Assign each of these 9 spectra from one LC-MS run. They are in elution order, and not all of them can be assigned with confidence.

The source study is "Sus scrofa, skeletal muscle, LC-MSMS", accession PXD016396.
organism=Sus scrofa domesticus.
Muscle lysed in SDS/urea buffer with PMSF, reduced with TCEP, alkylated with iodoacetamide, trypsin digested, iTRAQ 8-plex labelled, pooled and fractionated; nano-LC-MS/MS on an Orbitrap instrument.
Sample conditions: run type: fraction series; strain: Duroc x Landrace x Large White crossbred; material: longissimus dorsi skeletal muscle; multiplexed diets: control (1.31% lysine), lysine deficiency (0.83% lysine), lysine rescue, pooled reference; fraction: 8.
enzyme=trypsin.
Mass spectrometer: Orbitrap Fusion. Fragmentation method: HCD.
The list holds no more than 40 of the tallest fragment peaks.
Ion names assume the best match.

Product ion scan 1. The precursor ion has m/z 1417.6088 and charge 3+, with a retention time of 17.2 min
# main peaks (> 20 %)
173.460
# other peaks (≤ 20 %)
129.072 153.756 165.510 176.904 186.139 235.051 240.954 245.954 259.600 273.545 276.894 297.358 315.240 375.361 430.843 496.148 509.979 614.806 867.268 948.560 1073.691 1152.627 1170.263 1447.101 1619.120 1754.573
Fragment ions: nothing assigned
Sequence: unknown

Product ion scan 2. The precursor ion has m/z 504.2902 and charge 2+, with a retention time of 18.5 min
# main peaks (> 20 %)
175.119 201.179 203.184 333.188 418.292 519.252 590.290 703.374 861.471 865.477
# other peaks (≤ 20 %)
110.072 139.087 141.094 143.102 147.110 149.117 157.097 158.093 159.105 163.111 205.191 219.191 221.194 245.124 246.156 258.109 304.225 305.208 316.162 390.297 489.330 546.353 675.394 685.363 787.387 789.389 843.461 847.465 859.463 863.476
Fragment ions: 158.093 y1-NH3, 175.119 y1, 245.124 y2-NH3, 258.109 internal AGE, 316.162 y3-NH3, 333.188 y3, 390.297 a1, 418.292 b1, 489.330 b2, 519.252 y5, 546.353 b3, 590.290 y6, 675.394 b4
Sequence: [iTRAQ8plex]-IAGEASR
Estimated probability: 0.55

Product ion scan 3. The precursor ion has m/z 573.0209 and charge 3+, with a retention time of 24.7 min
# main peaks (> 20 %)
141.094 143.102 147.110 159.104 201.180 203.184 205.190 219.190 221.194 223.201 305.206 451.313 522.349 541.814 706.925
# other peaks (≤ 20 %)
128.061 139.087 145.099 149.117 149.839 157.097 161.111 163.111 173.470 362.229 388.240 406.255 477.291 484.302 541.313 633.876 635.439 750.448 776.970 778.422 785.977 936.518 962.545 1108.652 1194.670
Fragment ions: 406.255 b1, 451.313 y1, 484.302 b3++, 522.349 y2, 541.814 b4++, 633.876 b6++, 635.439 y3, 750.448 y4
Sequence: [iTRAQ8plex]-TK[iTRAQ8plex]EDLAK[iTRAQ8plex]
Estimated probability: 0.80
Alternatives: [iTRAQ8plex]-TK[iTRAQ8plex]DELAK[iTRAQ8plex] [0.05]
Another sequence also explains some of the peaks.

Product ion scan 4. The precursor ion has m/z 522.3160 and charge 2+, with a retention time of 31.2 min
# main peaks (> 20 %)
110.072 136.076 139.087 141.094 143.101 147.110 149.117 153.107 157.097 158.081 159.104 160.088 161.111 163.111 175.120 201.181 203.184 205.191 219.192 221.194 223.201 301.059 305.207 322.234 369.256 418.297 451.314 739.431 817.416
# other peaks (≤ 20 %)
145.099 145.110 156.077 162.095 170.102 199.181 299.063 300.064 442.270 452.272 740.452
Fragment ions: nothing assigned
Sequence: none found

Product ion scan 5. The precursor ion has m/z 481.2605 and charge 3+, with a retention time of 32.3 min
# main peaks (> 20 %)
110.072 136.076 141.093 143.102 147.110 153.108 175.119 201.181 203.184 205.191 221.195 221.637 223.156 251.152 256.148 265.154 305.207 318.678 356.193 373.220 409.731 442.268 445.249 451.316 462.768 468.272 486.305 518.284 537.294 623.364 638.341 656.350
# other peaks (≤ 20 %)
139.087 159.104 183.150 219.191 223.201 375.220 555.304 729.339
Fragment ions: 110.072 immonium H, 136.076 immonium Y, 175.119 y1, 223.156 internal HI-CO, 251.152 internal HI, 356.193 y3-NH3, 373.220 y3, 468.272 b1, 486.305 y4, 537.294 b2-H2O, 555.304 b2, 623.364 y5, 638.341 b3-H2O
Sequence: [iTRAQ8plex]-YSTYHIPTR
Estimated probability: 0.98

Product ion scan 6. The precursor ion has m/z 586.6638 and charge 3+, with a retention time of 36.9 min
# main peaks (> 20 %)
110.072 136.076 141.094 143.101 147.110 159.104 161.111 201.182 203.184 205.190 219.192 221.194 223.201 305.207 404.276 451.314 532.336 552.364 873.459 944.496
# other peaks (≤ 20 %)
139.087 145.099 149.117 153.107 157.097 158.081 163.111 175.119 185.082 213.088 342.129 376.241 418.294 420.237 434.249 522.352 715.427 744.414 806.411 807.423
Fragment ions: 136.076 immonium Y, 342.129 internal PDE, 404.276 b1, 451.314 y1, 532.336 b2, 552.364 y2, 715.427 y3, 744.414 b4, 873.459 b5, 944.496 b6
Sequence: [iTRAQ8plex]-VQPDEAVYTK[iTRAQ8plex]
Estimated probability: 0.98

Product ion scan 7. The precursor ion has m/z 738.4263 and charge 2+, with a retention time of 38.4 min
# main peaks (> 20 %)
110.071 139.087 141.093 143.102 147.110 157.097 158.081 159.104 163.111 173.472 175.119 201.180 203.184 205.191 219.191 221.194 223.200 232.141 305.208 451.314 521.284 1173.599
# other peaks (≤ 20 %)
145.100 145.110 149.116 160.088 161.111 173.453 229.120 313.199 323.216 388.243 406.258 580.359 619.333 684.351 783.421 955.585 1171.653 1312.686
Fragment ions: nothing assigned
Sequence: unassigned

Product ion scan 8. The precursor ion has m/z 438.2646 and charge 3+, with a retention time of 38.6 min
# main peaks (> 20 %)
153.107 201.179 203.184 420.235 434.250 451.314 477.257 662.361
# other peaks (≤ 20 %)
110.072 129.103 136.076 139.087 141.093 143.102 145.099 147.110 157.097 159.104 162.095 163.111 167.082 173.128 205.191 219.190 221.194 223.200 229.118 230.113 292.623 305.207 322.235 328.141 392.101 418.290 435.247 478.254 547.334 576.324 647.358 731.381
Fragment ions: nothing assigned
Sequence: no confident match

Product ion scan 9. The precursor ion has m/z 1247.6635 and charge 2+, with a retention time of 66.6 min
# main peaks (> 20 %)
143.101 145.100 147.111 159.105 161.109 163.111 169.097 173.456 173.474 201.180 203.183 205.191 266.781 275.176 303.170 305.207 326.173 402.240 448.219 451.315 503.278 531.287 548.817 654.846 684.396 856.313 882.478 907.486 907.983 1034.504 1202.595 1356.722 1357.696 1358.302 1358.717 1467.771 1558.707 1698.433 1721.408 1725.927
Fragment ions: nothing assigned
Sequence: no peptide assigned